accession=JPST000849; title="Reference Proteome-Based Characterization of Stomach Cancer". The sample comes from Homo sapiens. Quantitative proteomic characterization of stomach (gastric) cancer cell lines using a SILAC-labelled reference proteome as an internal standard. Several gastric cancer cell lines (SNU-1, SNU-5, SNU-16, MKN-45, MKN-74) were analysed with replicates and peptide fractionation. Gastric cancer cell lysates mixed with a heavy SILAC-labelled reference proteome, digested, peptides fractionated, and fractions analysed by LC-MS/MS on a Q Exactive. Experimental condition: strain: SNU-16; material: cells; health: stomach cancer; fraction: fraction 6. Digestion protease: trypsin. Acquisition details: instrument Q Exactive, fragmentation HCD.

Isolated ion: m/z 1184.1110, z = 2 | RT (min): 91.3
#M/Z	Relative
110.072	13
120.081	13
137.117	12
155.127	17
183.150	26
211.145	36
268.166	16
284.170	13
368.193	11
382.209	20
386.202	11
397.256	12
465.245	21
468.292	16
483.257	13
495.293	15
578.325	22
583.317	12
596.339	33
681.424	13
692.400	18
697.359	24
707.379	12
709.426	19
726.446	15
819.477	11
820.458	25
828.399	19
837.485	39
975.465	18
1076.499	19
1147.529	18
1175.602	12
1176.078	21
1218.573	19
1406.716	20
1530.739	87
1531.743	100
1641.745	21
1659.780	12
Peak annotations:
- 155.127: y1 +K(+8)
- 284.170: y2 +E
- 397.256: y3 +I
- 468.292: y4 +A
- 583.317: y5 +D
- 697.359: y6 +N
- 828.399: y7 +M
- 975.465: y8 +F
- 1218.573: y11 +AAT
- 1530.739: y14 +PSQ
- 211.145: b2 +LP
- 495.293: b5 +IGN
- 596.339: b6 +T
- 709.426: b7 +I
- 837.485: b8 +Q
- 137.117: y1-H2O
- 1641.745: y15-NH3
- 578.325: b6-H2O
- 692.400: b7-NH3
- 819.477: b8-H2O
- 820.458: b8-NH3
- 183.150: a2
- 1175.602: parent-NH3^2
- 268.166: internal PIG
- 382.209: internal PIGN
- 386.202: internal IGNT
- 483.257: internal PIGNT
- 120.081: F immonium
- 1531.743: y14 iso1
Proposed sequence: LPIGNTIQPSQAATFMNDAIEK(+8)
How sure: 99%
Other contenders: -
Chemical formula: C97[13C]6H167N25[15N]2O34S
Matched intensity: 80%
Backbone bonds with an ion: 14 of 21
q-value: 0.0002
Precursor neutral mass: 2366.207 Da
Order not shown by the fragments: L1-P2, I3-N5, P9-Q11, A12-T14